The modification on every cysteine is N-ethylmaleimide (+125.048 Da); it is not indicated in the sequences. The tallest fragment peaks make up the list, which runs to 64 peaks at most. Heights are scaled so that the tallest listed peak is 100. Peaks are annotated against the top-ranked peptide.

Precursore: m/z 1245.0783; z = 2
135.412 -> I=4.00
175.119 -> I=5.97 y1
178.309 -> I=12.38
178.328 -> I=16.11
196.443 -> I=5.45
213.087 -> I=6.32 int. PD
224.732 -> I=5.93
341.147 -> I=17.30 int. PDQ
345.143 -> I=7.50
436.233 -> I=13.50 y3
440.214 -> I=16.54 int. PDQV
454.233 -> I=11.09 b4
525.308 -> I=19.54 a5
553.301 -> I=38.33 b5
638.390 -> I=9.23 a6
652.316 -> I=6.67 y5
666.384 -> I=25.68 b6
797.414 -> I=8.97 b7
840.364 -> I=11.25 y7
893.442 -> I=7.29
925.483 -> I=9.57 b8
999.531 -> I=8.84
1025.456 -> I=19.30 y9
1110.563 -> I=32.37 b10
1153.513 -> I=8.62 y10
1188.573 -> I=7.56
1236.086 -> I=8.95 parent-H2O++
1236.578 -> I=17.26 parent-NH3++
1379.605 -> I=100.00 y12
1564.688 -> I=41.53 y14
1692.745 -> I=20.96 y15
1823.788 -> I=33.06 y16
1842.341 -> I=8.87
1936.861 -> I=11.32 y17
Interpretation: LPDQVIMQGQPEQGQGMTDFNR [0.99]
Mods: none | Elemental formula: C104H165N31O36S2 | Monoisotopic mass: 2488.1475 Da | Matched intensity: 85% | Protein match: Ubiquinol-cytochrome c chaperone domain-containing protein (AAT19DRAFT_12140, A0A2T0AFE4) | Order taken from the database: L1-Q4, G9-Q10, P11-E12, G14-Q15, G16-M17, T18-D19, F20-N21

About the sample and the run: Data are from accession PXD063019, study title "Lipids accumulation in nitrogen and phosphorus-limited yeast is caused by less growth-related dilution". Species in the dataset: Yarrowia lipolytica and Rhodotorula toruloides. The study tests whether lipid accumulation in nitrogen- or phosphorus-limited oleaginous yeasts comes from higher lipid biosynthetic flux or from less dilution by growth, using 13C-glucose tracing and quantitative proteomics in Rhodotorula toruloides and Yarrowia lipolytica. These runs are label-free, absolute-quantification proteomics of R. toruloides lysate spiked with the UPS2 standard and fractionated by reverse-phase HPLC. The sample was digested using trypsin. Fragment ions were generated by HCD.